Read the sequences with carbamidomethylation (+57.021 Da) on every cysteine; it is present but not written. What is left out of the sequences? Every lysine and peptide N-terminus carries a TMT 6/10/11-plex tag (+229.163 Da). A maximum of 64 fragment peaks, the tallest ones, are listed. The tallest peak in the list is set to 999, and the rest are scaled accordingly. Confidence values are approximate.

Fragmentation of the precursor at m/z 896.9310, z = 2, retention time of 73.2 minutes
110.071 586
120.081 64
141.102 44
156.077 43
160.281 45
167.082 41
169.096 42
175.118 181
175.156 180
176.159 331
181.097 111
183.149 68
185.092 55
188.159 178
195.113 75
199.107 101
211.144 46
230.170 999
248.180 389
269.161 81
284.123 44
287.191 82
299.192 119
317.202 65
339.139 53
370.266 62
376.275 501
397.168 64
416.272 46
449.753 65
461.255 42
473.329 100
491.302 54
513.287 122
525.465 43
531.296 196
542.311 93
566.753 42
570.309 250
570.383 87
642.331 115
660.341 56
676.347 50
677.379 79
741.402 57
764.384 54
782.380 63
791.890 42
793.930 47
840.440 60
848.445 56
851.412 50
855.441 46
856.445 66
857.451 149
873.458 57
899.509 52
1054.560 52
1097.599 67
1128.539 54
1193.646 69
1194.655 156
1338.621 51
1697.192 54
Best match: S[Phospho]VDEVNYWDK
P(correct): 0.50
Other contenders: SVDEVNY[Phospho]WDK, probability 0.35
Protein match: 2-oxoisovalerate dehydrogenase subunit alpha, mitochondrial (BCKDHA, P12694)
Location: 347-356
Taxon: Homo sapiens
Measured neutral mass: 1791.847 Da
Annotation under the best match: 230.17 = whole tag, 376.28 = y1, 397.17 = b1, 491.30 = y2, 513.29 = b3-H3PO4, 642.33 = b4-H3PO4, 677.38 = y3, 741.40 = b5-H3PO4, 840.44 = y4, 855.44 = b6-H3PO4

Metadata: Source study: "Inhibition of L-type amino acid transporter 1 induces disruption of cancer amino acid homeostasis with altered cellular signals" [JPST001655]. The sample originates from Homo sapiens. Recorded for this sample: material: biliary tract cancer cells; strain: KKU-100; time: 30 min; extract: Fe(III)-IMAC phosphopeptide enrichment. The protein sample was treated with trypsin for digestion. MS/MS acquired on Q Exactive.